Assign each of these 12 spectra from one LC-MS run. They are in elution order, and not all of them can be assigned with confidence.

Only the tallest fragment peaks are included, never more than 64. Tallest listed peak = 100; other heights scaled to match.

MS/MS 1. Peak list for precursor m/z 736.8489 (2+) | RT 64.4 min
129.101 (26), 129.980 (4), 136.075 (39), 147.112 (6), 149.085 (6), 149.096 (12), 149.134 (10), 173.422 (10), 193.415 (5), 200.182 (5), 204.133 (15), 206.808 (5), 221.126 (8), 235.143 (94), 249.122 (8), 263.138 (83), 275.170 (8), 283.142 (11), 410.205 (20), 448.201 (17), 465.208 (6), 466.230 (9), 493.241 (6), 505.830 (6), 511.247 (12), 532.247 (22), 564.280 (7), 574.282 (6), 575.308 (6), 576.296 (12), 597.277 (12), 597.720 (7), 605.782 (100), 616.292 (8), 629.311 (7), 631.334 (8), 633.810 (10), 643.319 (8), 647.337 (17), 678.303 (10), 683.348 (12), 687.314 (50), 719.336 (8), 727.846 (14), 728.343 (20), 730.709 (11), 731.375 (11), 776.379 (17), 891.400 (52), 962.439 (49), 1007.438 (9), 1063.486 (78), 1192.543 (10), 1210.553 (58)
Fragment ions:
* 129.101 = y_1-H2O
* 136.075 = imm. Y
* 147.112 = y_1
* 204.133 = y_2
* 221.126 = int(FT-CO)
* 235.143 = a_2
* 249.122 = int(FT)
* 263.138 = b_2
* 275.170 = y_3
* 410.205 = b_3
* 493.241 = b_4-H2O
* 511.247 = b_4
* 532.247 = y_10²⁺
* 564.280 = b_5-H2O
* 576.296 = y_5
* 605.782 = y_11²⁺
* 647.337 = y_6
* 678.303 = y_12-H2O²⁺
* 687.314 = y_12²⁺
* 727.846 = prec-H2O²⁺
* 728.343 = prec-H2O²⁺ isotope
* 776.379 = y_7
* 891.400 = y_8
* 962.439 = y_9
* 1063.486 = y_10
* 1192.543 = y_11-H2O
* 1210.553 = y_11
Potential peptides:
* VYFTADEAK(cm)DAGK | uncertain

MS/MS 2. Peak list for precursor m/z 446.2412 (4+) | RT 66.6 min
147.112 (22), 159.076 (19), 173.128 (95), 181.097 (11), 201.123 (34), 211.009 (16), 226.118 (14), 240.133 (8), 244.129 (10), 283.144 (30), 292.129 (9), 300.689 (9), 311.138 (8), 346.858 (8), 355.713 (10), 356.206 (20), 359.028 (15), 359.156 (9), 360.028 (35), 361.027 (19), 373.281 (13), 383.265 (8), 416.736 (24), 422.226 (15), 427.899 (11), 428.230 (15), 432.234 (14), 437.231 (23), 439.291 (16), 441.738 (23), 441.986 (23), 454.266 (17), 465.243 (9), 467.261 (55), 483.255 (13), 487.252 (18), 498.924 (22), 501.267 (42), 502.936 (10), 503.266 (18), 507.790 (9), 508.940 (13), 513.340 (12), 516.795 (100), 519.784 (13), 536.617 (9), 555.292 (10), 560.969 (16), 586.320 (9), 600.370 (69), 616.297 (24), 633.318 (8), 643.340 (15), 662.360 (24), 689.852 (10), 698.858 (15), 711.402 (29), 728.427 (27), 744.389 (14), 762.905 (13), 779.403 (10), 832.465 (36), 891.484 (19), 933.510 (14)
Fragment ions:
* 147.112 = y_1
* 159.076 = b_2
* 240.133 = b_3-H2O
* 359.156 = int(KDD)
* 373.281 = y_3
* 427.899 = y_11³⁺
* 428.230 = y_11³⁺ isotope
* 441.738 = prec-H2O⁴⁺
* 441.986 = prec-NH3⁴⁺
* 483.255 = b_5-H2O
* 487.252 = int(KDDK)
* 501.267 = b_5
* 508.940 = y_13³⁺
* 519.784 = y_9²⁺
* 560.969 = y_15³⁺
* 616.297 = b_6
* 689.852 = y_12-H2O²⁺
* 698.858 = y_12²⁺
* 744.389 = b_7
* 762.905 = y_13²⁺
Potential peptides:
* TGVKDDKVYQSGMLLK | favoured

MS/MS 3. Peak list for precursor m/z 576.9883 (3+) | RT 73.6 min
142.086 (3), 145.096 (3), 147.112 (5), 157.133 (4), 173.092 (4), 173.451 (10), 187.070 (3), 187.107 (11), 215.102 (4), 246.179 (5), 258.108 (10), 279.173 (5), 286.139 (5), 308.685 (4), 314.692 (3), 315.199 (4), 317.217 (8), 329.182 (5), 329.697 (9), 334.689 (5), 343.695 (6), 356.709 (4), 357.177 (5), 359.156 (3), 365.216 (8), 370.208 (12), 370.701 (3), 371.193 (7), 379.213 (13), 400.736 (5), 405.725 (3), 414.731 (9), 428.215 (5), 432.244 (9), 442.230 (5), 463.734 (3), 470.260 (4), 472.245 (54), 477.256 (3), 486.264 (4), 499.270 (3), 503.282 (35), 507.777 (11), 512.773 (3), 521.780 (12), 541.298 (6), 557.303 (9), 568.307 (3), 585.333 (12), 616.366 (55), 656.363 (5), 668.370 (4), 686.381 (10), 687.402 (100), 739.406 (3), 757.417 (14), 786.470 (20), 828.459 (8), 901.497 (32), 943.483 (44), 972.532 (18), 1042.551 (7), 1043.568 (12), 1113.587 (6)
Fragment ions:
* 145.096 = int(TA-CO)
* 147.112 = y_1
* 173.092 = int(TA)
* 187.070 = int(AD)
* 187.107 = int(DV-CO)
* 215.102 = int(DV)
* 246.179 = y_2
* 258.108 = int(AAD)
* 286.139 = int(ADV)
* 308.685 = y_6²⁺
* 315.199 = b_2
* 317.217 = y_3
* 334.689 = b_6-H2O²⁺
* 343.695 = b_6²⁺
* 357.177 = int(AADV)
* 359.156 = int(TAAD)
* 370.208 = b_7-H2O²⁺
* 370.701 = b_7-NH3²⁺
* 371.193 = int(AIAD)
* 379.213 = b_7²⁺
* 405.725 = b_8-H2O²⁺
* 414.731 = b_8²⁺
* 432.244 = y_4
* 463.734 = b_9-NH3²⁺
* 472.245 = b_9²⁺
* 486.264 = b_4
* 503.282 = y_5
* 512.773 = b_10-H2O²⁺
* 521.780 = b_10²⁺
* 557.303 = b_11²⁺
* 568.307 = b_5-NH3
* 585.333 = b_5
* 616.366 = y_6
* 668.370 = b_6-H2O
* 686.381 = b_6
* 687.402 = y_7
* 739.406 = b_7-H2O
* 757.417 = b_7
* 786.470 = y_8
* 828.459 = b_8
* 901.497 = y_9
* 943.483 = b_9
* 972.532 = y_10
* 1042.551 = b_10
* 1043.568 = y_11
* 1113.587 = b_11
Potential peptides:
* K(cm)KGNVTAADVAIADAVK | favoured

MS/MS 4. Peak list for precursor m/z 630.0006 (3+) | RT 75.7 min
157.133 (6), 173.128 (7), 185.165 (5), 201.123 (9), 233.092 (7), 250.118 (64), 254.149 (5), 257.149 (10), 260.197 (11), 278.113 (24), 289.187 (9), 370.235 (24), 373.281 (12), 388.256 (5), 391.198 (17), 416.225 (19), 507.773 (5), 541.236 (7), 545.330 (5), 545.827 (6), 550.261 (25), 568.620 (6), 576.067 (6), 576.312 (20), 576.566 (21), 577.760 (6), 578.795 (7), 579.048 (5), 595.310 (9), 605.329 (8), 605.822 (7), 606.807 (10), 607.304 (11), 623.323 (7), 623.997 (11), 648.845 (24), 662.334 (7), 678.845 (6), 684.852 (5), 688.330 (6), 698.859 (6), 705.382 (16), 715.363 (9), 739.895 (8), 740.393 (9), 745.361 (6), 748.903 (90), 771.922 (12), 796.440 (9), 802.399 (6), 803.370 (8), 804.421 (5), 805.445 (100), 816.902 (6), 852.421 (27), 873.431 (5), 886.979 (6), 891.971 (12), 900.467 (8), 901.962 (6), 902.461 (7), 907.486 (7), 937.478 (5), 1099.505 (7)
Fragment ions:
* 201.123 = y_2-NH3
* 250.118 = a_2
* 278.113 = b_2
* 289.187 = y_3
* 388.256 = y_4
* 391.198 = b_3
* 605.329 = y_11²⁺
* 623.997 = prec-NH3³⁺
* 648.845 = y_12²⁺
* 705.382 = y_13²⁺
* 739.895 = y_14-H2O²⁺
* 740.393 = y_14-NH3²⁺
* 748.903 = y_14²⁺
* 796.440 = y_15-H2O²⁺
* 805.445 = y_15²⁺
* 886.979 = y_16²⁺
* 907.486 = y_8
Potential peptides:
* NYISLSSSKDEFKVAAK picked at isotope +1 | secure
Protein match: YtxH domain-containing protein (ABID13_004401, A0A3E2VQF3)

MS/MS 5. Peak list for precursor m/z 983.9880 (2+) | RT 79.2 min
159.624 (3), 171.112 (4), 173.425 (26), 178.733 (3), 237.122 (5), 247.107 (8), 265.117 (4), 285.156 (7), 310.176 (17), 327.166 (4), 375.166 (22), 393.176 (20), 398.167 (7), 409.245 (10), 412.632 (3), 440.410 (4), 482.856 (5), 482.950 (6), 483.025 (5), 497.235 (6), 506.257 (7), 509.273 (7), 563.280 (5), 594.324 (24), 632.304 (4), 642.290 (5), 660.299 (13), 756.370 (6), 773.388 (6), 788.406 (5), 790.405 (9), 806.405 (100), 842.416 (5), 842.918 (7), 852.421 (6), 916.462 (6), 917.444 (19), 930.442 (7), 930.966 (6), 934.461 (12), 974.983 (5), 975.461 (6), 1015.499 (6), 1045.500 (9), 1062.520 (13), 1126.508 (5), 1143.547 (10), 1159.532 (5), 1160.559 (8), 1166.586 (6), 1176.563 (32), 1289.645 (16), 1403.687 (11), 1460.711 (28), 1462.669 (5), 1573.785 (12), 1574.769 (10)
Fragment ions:
* 171.112 = int(LG)
* 237.122 = a_2
* 247.107 = b_2-H2O
* 265.117 = b_2
* 285.156 = int(LGN)
* 310.176 = y_2
* 375.166 = b_3-H2O
* 393.176 = b_3
* 398.167 = int(QPDG)
* 409.245 = y_3
* 497.235 = int(PDGQV)
* 506.257 = b_4
* 563.280 = b_5
* 594.324 = y_5
* 660.299 = b_6-NH3
* 773.388 = b_7-NH3
* 790.405 = b_7
* 806.405 = y_7
* 842.416 = y_15-H2O²⁺
* 842.918 = y_15-NH3²⁺
* 934.461 = y_8
* 1045.500 = y_9-NH3
* 1062.520 = y_9
* 1143.547 = b_10-NH3
* 1159.532 = y_10-NH3
* 1160.559 = b_10
* 1176.563 = y_10
* 1289.645 = y_11
* 1403.687 = y_12
* 1460.711 = y_13
* 1573.785 = y_14
Potential peptides:
* YTQLGNLNQQPDGQVYK picked at isotope +1 | secure
Protein match: Stage 0 sporulation protein A homolog (CLOSTASPAR_00703, C0CUL1)

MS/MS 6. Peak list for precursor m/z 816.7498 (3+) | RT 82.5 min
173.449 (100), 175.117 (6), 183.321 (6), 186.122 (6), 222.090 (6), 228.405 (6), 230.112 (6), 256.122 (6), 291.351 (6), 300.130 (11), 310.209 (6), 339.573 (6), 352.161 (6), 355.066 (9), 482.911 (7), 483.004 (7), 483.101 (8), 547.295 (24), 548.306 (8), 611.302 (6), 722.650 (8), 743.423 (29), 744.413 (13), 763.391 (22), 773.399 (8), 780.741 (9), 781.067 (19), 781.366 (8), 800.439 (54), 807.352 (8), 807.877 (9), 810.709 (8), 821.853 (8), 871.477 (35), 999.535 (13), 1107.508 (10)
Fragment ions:
* 175.117 = y_1
* 300.130 = b_3
* 547.295 = y_5
* 743.423 = y_7
* 763.391 = y_15-H2O²⁺
* 800.439 = y_8
* 871.477 = y_9
* 999.535 = y_10
Potential peptides:
* GNQVYVKDDTVTQQAGPVPAGFR picked at isotope +1 | probable
Protein match: Efflux RND transporter periplasmic adaptor subunit (ABID13_001201, A0A3E2VG86)

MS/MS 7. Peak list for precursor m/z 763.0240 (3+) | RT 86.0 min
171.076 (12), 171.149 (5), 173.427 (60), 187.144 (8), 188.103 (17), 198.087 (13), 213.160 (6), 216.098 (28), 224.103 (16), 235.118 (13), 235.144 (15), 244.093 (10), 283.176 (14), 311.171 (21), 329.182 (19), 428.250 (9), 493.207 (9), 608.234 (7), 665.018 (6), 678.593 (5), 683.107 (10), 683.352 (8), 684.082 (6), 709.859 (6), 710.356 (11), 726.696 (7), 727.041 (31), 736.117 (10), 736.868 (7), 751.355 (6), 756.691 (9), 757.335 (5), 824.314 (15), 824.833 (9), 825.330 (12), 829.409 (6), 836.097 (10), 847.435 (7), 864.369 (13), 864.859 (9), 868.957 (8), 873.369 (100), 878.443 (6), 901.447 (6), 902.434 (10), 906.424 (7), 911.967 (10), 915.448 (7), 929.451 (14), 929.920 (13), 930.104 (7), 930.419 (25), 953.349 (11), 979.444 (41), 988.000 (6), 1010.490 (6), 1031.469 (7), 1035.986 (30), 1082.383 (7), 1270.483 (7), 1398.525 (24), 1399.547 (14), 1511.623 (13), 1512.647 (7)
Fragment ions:
* 188.103 = a_2
* 198.087 = b_2-H2O
* 213.160 = int(IV)
* 216.098 = b_2
* 235.118 = int(PH)
* 311.171 = b_3-H2O
* 329.182 = b_3
* 428.250 = b_4
* 493.207 = y_4
* 608.234 = y_5
* 756.691 = prec-H2O³⁺
* 824.314 = y_7
* 824.833 = y_15²⁺
* 825.330 = y_15²⁺ isotope
* 864.369 = y_16-H2O²⁺
* 864.859 = y_16-NH3²⁺
* 873.369 = y_16²⁺
* 929.920 = y_17²⁺
* 930.419 = y_17²⁺ isotope
* 953.349 = y_8
* 979.444 = y_18²⁺
* 1035.986 = y_19²⁺
* 1082.383 = y_9
* 1270.483 = y_11
* 1398.525 = y_13
* 1511.623 = y_14
Potential peptides:
* NTIVIPHLGASTEESEDNC[+58.0055]AK picked at isotope +1 | probable
Protein match: D-3-phosphoglycerate dehydrogenase (pdxB, C0CZM8)

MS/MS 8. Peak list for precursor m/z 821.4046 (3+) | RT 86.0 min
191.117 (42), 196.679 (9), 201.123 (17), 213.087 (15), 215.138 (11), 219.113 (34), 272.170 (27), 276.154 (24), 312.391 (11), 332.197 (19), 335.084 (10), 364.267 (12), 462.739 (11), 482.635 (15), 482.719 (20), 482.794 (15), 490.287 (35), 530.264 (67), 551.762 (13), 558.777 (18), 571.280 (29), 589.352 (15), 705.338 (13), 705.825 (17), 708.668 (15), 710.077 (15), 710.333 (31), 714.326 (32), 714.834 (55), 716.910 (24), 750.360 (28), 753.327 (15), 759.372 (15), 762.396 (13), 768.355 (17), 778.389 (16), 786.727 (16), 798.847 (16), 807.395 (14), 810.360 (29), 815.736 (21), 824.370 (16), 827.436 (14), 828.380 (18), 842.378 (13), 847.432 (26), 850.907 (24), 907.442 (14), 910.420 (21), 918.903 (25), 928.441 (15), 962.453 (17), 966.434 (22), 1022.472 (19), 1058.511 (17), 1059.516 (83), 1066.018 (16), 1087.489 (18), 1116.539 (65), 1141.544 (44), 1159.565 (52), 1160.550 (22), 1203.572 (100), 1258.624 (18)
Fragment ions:
* 191.117 = a_2
* 201.123 = int(TV)
* 213.087 = int(PD)
* 215.138 = int(TI)
* 219.113 = b_2
* 276.154 = y_2
* 332.197 = b_3
* 490.287 = y_4
* 530.264 = y_9²⁺
* 558.777 = y_10²⁺
* 571.280 = b_11-H2O²⁺
* 589.352 = y_5
* 750.360 = b_15²⁺
* 847.432 = y_7
* 962.453 = y_8
* 1058.511 = b_10
* 1059.516 = y_9
* 1116.539 = y_10
* 1141.544 = b_11-H2O
* 1159.565 = b_11
* 1203.572 = y_11
* 1258.624 = b_12
Potential peptides:
* AFLGGKPEEETVSGPDEEVTIEK picked at isotope +1 | secure
Protein match: ATP-dependent Clp protease, ATP-binding subunit ClpX (clpX, C0CVK9)

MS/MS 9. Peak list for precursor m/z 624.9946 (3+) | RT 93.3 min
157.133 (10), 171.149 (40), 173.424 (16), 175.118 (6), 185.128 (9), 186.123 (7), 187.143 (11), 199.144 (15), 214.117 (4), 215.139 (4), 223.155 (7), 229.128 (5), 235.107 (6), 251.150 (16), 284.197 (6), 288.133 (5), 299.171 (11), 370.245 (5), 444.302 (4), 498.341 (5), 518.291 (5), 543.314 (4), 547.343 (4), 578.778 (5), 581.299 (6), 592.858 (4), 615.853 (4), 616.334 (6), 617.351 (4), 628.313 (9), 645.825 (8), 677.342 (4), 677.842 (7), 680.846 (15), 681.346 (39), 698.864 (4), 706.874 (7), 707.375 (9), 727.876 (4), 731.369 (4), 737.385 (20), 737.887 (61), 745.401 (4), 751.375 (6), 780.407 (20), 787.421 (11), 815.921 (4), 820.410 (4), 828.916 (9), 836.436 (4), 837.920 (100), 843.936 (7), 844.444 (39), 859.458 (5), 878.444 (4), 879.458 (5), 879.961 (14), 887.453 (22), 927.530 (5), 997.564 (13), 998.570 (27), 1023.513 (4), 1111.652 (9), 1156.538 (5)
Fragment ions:
* 171.149 = a_2
* 199.144 = b_2
* 547.343 = y_5
* 706.874 = y_12²⁺
* 707.375 = y_12²⁺ isotope
* 780.407 = y_13²⁺
* 828.916 = y_14-H2O²⁺
* 837.920 = y_14²⁺
* 878.444 = y_15-H2O²⁺
* 887.453 = y_15²⁺
Potential peptides:
* VVDFNEADHK(cm)ISLSIK | outside chance

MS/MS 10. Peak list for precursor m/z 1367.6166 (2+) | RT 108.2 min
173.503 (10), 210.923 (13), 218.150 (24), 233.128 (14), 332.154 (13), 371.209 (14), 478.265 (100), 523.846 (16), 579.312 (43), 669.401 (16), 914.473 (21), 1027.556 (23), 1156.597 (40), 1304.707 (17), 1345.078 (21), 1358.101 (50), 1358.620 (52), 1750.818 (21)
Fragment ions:
* 218.150 = y_2
* 478.265 = y_4
* 579.312 = y_5
* 914.473 = b_8
* 1027.556 = b_9
* 1156.597 = b_10
* 1358.101 = prec-H2O²⁺
* 1358.620 = prec-NH3²⁺
* 1750.818 = b_16
Potential peptides:
* GSQFRQPLLEFSGAC[+58.0055]AGC[+58.0055]GETPYAK picked at isotope +1 | probable
Protein match: Pyruvate synthase (nifJ, C0D1Y1)

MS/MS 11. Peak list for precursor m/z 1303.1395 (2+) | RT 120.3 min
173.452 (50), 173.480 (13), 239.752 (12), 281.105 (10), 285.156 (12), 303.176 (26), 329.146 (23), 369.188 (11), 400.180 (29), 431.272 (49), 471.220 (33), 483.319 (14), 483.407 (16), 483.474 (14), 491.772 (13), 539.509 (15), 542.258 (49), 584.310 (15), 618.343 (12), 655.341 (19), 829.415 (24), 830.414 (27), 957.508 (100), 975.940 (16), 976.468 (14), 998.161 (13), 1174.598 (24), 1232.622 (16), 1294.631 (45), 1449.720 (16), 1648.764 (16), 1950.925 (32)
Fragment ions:
* 285.156 = int(AAAA)
* 329.146 = b_4
* 400.180 = b_5
* 431.272 = y_3
* 471.220 = b_6
* 542.258 = b_7
* 655.341 = b_8
* 957.508 = y_9
Potential peptides:
* AADAAAAIGEGLQSFC[+58.0055]IPGSVADQRK picked at isotope +1 | probable
* AADAAAAIGEGLQ[+0.9840]SFC[+58.0055]IPGSVADQRK | outside chance

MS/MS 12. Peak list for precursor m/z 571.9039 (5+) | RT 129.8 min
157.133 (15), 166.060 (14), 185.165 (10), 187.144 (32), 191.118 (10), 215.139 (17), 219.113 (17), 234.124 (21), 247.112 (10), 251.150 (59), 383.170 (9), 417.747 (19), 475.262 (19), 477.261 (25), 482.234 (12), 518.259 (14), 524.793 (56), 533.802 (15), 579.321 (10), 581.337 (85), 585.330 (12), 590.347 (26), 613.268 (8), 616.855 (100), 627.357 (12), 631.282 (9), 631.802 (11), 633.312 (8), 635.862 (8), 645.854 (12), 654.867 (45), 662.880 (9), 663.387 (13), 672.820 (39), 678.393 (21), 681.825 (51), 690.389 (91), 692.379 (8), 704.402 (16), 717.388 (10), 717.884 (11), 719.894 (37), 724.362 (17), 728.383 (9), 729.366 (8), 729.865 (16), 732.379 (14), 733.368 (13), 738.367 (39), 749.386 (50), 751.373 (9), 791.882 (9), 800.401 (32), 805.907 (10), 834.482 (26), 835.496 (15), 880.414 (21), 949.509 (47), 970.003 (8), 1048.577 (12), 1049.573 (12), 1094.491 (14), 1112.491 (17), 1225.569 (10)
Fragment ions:
* 187.144 = int(TL-CO)
* 191.118 = int(FA-CO)
* 215.139 = int(TL)
* 219.113 = int(FA)
* 251.150 = b_2
* 383.170 = int(PGNN)
* 417.747 = y_7²⁺
* 475.262 = y_8²⁺
* 482.234 = int(PGNNV)
* 524.793 = y_9²⁺
* 579.321 = y_4
* 581.337 = y_10²⁺
* 616.855 = y_11²⁺
* 633.312 = b_6
* 672.820 = b_14-H2O²⁺
* 678.393 = y_5
* 681.825 = b_14²⁺
* 690.389 = y_12²⁺
* 729.366 = b_15-H2O²⁺
* 729.865 = b_15-H2O²⁺ isotope
* 732.379 = b_7
* 738.367 = b_15²⁺
* 834.482 = y_7
* 949.509 = y_8
* 1048.577 = y_9
* 1049.573 = y_9 isotope
Potential peptides:
* IHPGNNVGKGGDDTLFALVDGVVKFER picked at isotope +1 | probable

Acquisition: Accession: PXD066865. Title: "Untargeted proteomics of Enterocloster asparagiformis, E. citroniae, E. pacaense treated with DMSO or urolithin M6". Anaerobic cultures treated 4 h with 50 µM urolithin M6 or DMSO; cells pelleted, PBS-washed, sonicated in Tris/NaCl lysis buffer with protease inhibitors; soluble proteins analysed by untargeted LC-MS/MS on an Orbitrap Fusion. Sample details: material: cell lysate; treatment: vehicle (DMSO); time: 4 h. The digestion used trypsin. Instrument | Orbitrap Fusion.